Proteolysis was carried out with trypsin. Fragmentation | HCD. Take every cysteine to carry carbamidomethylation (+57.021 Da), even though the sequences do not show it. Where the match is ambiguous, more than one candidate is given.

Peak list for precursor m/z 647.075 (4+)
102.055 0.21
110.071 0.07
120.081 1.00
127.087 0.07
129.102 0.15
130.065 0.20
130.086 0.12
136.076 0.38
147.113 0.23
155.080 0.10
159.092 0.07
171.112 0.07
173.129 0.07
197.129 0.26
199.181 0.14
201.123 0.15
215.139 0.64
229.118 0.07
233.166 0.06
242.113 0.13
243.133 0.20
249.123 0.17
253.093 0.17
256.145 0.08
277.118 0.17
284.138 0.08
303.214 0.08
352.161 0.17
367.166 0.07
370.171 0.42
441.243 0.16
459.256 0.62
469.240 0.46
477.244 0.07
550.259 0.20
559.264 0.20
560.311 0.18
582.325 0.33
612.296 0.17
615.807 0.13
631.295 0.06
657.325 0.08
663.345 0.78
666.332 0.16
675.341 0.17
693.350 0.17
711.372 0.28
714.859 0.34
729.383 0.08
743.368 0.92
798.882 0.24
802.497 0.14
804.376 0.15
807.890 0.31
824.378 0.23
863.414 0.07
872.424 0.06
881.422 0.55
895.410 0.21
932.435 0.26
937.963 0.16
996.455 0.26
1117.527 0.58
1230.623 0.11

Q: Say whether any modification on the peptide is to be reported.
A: No, none.

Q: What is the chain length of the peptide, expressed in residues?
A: The peptide is 23 residues long.

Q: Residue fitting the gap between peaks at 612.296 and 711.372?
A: It works out to 99.076, which fits valine (V) (residue mass 99.068).

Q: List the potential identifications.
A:
* ELPGSQVIFEGPTLGQQEDQERK (0.99)

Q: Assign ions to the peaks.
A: 147.113 y1; 303.214 y2; 560.311 y4; 675.341 y5; 804.376 y6; 932.435 y7; 1117.527 y9; 559.264 y9(2+); 1230.623 y10; 615.807 y10(2+); 666.332 y11(2+); 714.859 y12(2+); 743.368 y13(2+); 807.890 y14(2+); 881.422 y15(2+); 937.963 y16(2+); 243.133 b2; 612.296 b6; 711.372 b7; 129.102 y1-H2O; 130.086 y1-NH3; 657.325 y5-H2O; 550.259 y9-H2O(2+); 798.882 y14-H2O(2+); 872.424 y15-H2O(2+); 693.350 b7-H2O; 102.055 a1; 215.139 a2; 127.087 int(PG-CO); 155.080 int(PG); 171.112 int(LG); 242.113 int(PGS); 249.123 int(FE-CO); 277.118 int(FE); 370.171 int(PGSQ); 469.240 int(PGSQV); 582.325 int(PGSQVI); 120.081 immonium F